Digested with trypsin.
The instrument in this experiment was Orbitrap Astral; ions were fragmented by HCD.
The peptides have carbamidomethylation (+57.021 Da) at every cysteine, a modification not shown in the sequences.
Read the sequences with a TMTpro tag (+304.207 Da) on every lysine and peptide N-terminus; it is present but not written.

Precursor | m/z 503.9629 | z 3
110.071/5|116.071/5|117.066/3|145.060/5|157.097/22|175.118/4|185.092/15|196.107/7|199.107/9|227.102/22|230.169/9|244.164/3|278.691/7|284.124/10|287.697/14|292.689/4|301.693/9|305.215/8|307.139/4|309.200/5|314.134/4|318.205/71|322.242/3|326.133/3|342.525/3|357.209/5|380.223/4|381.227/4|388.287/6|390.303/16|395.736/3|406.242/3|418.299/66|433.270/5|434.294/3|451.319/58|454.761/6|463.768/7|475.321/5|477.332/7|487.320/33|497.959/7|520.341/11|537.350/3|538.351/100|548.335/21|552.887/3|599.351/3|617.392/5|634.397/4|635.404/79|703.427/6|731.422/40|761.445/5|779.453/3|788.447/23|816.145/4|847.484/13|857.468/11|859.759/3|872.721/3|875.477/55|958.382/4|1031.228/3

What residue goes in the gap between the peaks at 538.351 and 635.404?
The residue mass of proline (P) is 97.053, which matches the gap of 97.053.

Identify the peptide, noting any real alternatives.
LSPEGSPSK - secure, 99%

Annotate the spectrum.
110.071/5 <n/a>|116.071/5 <n/a>|117.066/3 <int. GS-28>|145.060/5 <int. GS>|157.097/22 <int. SP-28>|175.118/4 <n/a>|185.092/15 <int. SP>|196.107/7 <n/a>|199.107/9 <int. PE-28>|227.102/22 <int. PE>|230.169/9 <n/a>|244.164/3 <n/a>|278.691/7 <n/a>|284.124/10 <int. PEG>|287.697/14 <n/a>|292.689/4 <n/a>|301.693/9 <n/a>|305.215/8 <tag ion>|307.139/4 <n/a>|309.200/5 <y3-18^2>|314.134/4 <int. SPE>|318.205/71 <y3^2>|322.242/3 <n/a>|326.133/3 <n/a>|342.525/3 <n/a>|357.209/5 <n/a>|380.223/4 <n/a>|381.227/4 <y5-18^2>|388.287/6 <n/a>|390.303/16 <a1>|395.736/3 <n/a>|406.242/3 <n/a>|418.299/66 <b1>|433.270/5 <n/a>|434.294/3 <y1-17>|451.319/58 <y1>|454.761/6 <n/a>|463.768/7 <n/a>|475.321/5 <n/a>|477.332/7 <a2>|487.320/33 <b2-18>|497.959/7 <precursor-18^3>|520.341/11 <y2-18>|537.350/3 <n/a>|538.351/100 <y2>|548.335/21 <n/a>|552.887/3 <n/a>|599.351/3 <n/a>|617.392/5 <y3-18>|634.397/4 <n/a>|635.404/79 <y3>|703.427/6 <a4>|731.422/40 <b4>|761.445/5 <y5-18>|779.453/3 <y5>|788.447/23 <b5>|816.145/4 <n/a>|847.484/13 <a6>|857.468/11 <b6-18>|859.759/3 <n/a>|872.721/3 <n/a>|875.477/55 <b6>|958.382/4 <n/a>|1031.228/3 <n/a>

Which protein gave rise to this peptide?
Gamma-adducin (ADD3, Q9UEY8), residues 672 to 680.

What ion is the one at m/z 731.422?
For m/z 731.422, the assignment is b4: the first 4 residues (LSPE), charge 1+.

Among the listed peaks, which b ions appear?
b1, b4, b5 and b6.

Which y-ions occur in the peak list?
y1, y2, y3 and y5.